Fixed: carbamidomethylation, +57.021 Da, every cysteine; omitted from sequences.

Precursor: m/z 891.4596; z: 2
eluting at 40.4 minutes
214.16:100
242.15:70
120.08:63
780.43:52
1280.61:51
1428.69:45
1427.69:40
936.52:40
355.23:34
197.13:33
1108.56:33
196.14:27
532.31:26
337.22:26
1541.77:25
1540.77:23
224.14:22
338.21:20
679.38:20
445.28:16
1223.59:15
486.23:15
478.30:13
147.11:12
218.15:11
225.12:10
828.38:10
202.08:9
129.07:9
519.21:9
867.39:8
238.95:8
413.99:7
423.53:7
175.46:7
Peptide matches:
1. QILFGDGDGVTFSNLAK | very high, 99%
Mods: none
Molecular formula: C80H124N20O26
Theoretical neutral mass: 1780.8996 Da
Share of listed intensity explained: 84%
Observed mass: 1780.905 Da
Order taken from the database: Q1-I2, G7-D8, G9-V10, N14-L15
Fragment annotation:
214.16:100 (a2)
242.15:70 (b2)
120.08:63 (imm F)
780.43:52 (y7)
1280.61:51 (y13)
1428.69:45 (y14 iso1)
1427.69:40 (y14)
936.52:40 (y9)
355.23:34 (b3)
197.13:33 (none)
1108.56:33 (y11)
196.14:27 (none)
532.31:26 (y5)
337.22:26 (b3-H2O)
1541.77:25 (y15 iso1)
1540.77:23 (y15)
224.14:22 (b2-H2O)
338.21:20 (b3-NH3)
679.38:20 (y6)
445.28:16 (y4)
1223.59:15 (y12)
486.23:15 (none)
478.30:13 (none)
147.11:12 (y1)
218.15:11 (y2)
225.12:10 (b2-NH3)
828.38:10 (b8-H2O)
202.08:9 (int. SN)
129.07:9 (none)
519.21:9 (none)
867.39:8 (none)
238.95:8 (none)
413.99:7 (none)
423.53:7 (none)
175.46:7 (none)

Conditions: Protease used: trypsin. Fragment spectra were generated by HCD and measured on Q Exactive HF.